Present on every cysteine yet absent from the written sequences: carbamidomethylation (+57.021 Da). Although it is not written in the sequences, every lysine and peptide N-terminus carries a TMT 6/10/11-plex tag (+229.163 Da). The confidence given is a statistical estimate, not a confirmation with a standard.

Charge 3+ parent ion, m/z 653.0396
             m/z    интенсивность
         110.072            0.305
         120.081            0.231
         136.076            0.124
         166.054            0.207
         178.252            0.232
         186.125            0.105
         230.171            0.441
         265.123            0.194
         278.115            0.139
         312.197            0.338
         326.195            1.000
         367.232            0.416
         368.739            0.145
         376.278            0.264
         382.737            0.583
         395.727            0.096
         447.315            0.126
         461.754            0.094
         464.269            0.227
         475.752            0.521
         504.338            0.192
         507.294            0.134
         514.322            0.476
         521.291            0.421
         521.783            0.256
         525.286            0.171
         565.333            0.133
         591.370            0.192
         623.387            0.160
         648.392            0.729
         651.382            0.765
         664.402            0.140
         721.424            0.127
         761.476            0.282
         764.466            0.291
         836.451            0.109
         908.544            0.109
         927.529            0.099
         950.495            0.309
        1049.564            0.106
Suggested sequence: HPTVGN(deam)NVFIGSGAK (strong, 85%); else HPTVGNN(deam)VFIGSGAK (very weak, 10%)
The peaks do not settle the modification site.
Calculated mass: 1956.0835 Da
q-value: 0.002
Protein match: Serine acetyltransferase (Dhaf_0397, B8G1U1)
Position in protein: 118-132
Taxon: Desulfitobacterium hafniense
Order not shown by the fragments: P2-T3
Fragment ions, taking the likeliest candidate: 110.07: immonium H | 120.08: immonium F | 230.17: tag ion | 367.23: b1 | 376.28: y1 | 447.32: y2 | 475.75: b7²⁺ | 504.34: y3 | 525.29: b8²⁺ | 565.33: b3 | 591.37: y4 | 648.39: y5 | 664.40: b4 | 721.42: b5 | 761.48: y6 | 836.45: b6 | 908.54: y7 | 950.50: b7 | 1049.56: b8

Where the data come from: Origin (species): Desulfitobacterium hafniense DCB-2. Sample details: strain: DCB-2; material: cells; extract: OFF-Gel peptide fraction; fraction: 09. Enzyme: trypsin. The spectra come from Orbitrap Fusion Lumos, and fragmentation was by HCD.